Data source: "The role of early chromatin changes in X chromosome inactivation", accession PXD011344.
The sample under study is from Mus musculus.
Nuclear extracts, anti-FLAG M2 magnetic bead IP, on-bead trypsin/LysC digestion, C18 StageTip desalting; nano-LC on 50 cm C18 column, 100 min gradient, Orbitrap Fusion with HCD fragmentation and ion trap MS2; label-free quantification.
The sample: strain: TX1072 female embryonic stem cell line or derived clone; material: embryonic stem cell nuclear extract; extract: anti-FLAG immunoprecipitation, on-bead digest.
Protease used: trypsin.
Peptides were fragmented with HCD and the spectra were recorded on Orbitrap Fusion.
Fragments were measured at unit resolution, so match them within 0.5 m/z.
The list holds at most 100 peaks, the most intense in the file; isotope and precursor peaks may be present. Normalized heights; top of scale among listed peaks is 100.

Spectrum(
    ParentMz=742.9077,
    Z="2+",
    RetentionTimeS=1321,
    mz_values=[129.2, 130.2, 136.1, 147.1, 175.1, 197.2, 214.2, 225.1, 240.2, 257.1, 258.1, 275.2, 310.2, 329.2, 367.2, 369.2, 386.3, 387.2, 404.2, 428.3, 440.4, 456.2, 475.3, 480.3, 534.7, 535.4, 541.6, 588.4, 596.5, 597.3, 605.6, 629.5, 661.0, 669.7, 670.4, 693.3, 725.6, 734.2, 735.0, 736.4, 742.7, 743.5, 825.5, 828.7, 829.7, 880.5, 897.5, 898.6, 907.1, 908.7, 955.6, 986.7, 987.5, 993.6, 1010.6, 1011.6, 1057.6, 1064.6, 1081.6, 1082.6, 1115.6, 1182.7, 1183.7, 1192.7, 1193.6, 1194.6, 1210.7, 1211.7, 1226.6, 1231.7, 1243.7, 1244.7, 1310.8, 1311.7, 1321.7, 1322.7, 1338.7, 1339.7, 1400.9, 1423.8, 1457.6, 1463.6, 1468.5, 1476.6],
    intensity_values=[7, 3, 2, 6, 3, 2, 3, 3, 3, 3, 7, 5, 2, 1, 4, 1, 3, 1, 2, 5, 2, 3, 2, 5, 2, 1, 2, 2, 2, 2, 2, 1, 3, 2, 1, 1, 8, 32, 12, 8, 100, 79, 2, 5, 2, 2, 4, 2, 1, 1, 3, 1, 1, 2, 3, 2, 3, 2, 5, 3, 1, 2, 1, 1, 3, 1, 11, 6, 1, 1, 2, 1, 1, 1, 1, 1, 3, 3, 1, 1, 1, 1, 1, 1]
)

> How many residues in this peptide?
12 residues.

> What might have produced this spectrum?
QLQERLELAEQK (confident)

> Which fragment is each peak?
y1 147.1
y2 275.2
y3 404.2
y4 475.3
y5 588.4
y8 986.7
y9 1115.6
y10 1243.7
b7 897.5
b8 1010.6
b9 1081.6
b10 1210.7
b11 1338.7
y1-H2O 129.2
y2-H2O 257.1
y2-NH3 258.1
y3-H2O 386.3
y10-NH3 1226.6
y11-NH3 1339.7
b2-NH3 225.1
b7-NH3 880.5
b8-NH3 993.6
b9-NH3 1064.6
b10-H2O 1192.7
b10-NH3 1193.6
b11-NH3 1321.7
a2 214.2
a10 1182.7
a11 1310.8
precursor-H2O 2+ 734.2
b7 isotope 898.6
b8 isotope 1011.6
b9 isotope 1082.6
b10-NH3 isotope 1194.6
b10 isotope 1211.7
y10 isotope 1244.7
b11-NH3 isotope 1322.7